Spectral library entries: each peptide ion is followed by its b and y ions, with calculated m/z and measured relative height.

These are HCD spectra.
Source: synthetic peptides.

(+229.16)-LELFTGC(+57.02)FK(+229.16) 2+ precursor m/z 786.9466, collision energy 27
'343.254','759' <b1>|'376.276','450' <y1>|'472.297','999' <b2>|'523.344','320' <y2>|'585.381','789' <b3>|'683.375','110' <y3>|'732.449','689' <b4>|'740.396','529' <y4>|'833.497','420' <b5>|'841.444','699' <y5>
'890.518','90' <b6>|'988.512','659' <y6>|'1050.549','130' <b7>|'1101.596','350' <y7>|'1197.618','90' <b8>|'1230.639','280' <y8>

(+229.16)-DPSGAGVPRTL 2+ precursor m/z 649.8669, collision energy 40
'132.102','10' <y1>|'233.150','40' <y2>|'345.197','999' <b1>|'442.250','40' <b2>|'486.303','130' <y4>|'529.282','30' <b3>|'533.796','80' <b9^2+>|'584.320','20' <b10^2+>|'586.303','70' <b4>|'642.393','40' <y6>
'657.341','80' <b5>|'714.362','380' <b6>|'770.452','50' <y8>|'813.430','170' <b7>|'857.484','50' <y9>|'954.537','769' <y10>

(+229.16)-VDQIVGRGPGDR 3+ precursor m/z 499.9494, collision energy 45
'175.119','999' <y1>|'222.614','20' <y4^2+>|'290.146','40' <y2>|'329.175','10' <y6^2+>|'329.239','190' <b1>|'347.167','50' <y3>|'357.686','30' <y7^2+>|'407.220','40' <y8^2+>|'444.266','919' <b2>|'463.762','20' <y9^2+>
'499.303','30' <b7^2+>|'501.242','300' <y5>|'527.791','150' <y10^2+>|'572.324','899' <b3>|'585.305','40' <y11^2+>|'662.365','30' <b11^2+>|'685.408','170' <b4>|'784.477','40' <b5>|'841.498','30' <b6>|'1169.602','10' <y11>

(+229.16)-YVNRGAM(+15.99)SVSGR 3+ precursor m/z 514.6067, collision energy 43
'175.119','999' <y1>|'232.140','211' <y2>|'319.172','549' <y3>|'381.727','352' <b4^2+>|'393.234','760' <b1>|'418.241','971' <y4>|'445.756','141' <b6^2+>|'492.302','661' <b2>|'505.273','985' <y5>|'519.274','113' <b7^2+>
'562.790','84' <b8^2+>|'575.293','42' <y11^2+>|'606.345','366' <b3>|'612.324','42' <b9^2+>

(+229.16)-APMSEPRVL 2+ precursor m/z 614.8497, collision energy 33
'231.170','30' <y2>|'301.207','509' <b1>|'398.260','10' <b2>|'464.750','30' <y8^2+>|'484.324','999' <y4>|'499.768','220' <b7^2+>|'529.301','40' <b3>|'549.302','60' <b8^2+>|'613.367','10' <y5>|'616.333','80' <b4>
'700.399','20' <y6>|'745.375','659' <b5>|'831.439','10' <y7>|'928.492','300' <y8>

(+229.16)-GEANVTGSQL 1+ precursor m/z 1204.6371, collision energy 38
'260.160','10' <y2>|'287.192','120' <b1>|'416.234','410' <b2>|'487.271','300' <b3>|'601.314','999' <b4>|'700.383','300' <b5>|'801.430','130' <b6>|'858.452','90' <b7>|'945.484','90' <b8>|'1073.542','30' <b9>

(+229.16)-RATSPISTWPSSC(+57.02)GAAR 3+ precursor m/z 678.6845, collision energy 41
'175.119','999' <y1>|'193.639','170' <b1^2+>|'229.158','30' <b2^2+>|'246.156','90' <y2>|'279.682','80' <b3^2+>|'311.142','30' <y6^2+>|'317.193','80' <y3>|'323.198','140' <b4^2+>|'371.724','350' <b5^2+>|'374.215','200' <y4>
'386.271','260' <b1>|'428.266','200' <b6^2+>|'457.308','100' <b2>|'471.782','110' <b7^2+>|'534.245','140' <y5>|'558.356','80' <b3>|'621.277','240' <y6>|'645.388','180' <b4>|'708.309','519' <y7>|'742.441','60' <b5>
'805.362','809' <y8>|'855.525','100' <b6>|'942.557','80' <b7>|'991.441','70' <y9>|'1043.605','40' <b8>

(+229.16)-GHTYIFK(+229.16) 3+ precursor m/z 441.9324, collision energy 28
'212.629','50' <b2^2+>|'262.176','30' <y2^2+>|'263.153','250' <b3^2+>|'287.192','20' <b1>|'318.718','20' <y3^2+>|'344.684','410' <b4^2+>|'376.276','300' <y1>|'401.226','110' <b5^2+>|'424.251','200' <b2>|'523.344','999' <y2>
'525.298','210' <b3>|'636.428','410' <y3>|'688.362','170' <b4>|'799.492','50' <y4>|'801.446','30' <b5>

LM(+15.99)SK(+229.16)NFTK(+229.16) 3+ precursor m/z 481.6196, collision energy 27
'261.127','150' <b2>|'353.212','150' <b4^2+>|'376.276','400' <y1>|'410.233','130' <b5^2+>|'477.323','799' <y2>|'483.768','130' <b6^2+>|'548.350','120' <y5^2+>|'591.866','999' <y6^2+>|'624.392','180' <y3>|'665.384','100' <y7^2+>
'738.435','180' <y4>

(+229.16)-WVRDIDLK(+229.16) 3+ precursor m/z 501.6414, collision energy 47
'336.213','210' <b3^2+>|'376.276','999' <y1>|'393.727','669' <b4^2+>|'416.250','889' <b1>|'450.269','80' <b5^2+>|'489.360','939' <y2>|'507.782','559' <b6^2+>|'515.318','490' <b2>|'544.337','40' <y7^2+>|'604.387','390' <y3>
'717.471','90' <y4>|'786.446','90' <b4>|'832.498','70' <y5>|'1014.557','70' <b6>

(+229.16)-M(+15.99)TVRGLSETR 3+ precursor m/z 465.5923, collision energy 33
'175.119','330' <y1>|'246.624','20' <y4^2+>|'276.167','979' <y2>|'367.215','100' <b4^2+>|'377.206','50' <b1>|'405.209','60' <y3>|'452.268','20' <b6^2+>|'459.262','999' <y8^2+>|'478.253','120' <b2>|'492.241','280' <y4>
'495.784','70' <b7^2+>|'509.786','200' <y9^2+>|'560.305','509' <b8^2+>|'577.322','20' <b3>|'605.325','70' <y5>|'610.829','100' <b9^2+>|'662.347','320' <y6>

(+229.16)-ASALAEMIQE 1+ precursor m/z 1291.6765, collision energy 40
'301.207','350' <b1>|'388.239','649' <b2>|'459.276','999' <b3>|'572.361','759' <b4>|'643.398','569' <b5>|'772.440','569' <b6>|'903.481','80' <b7>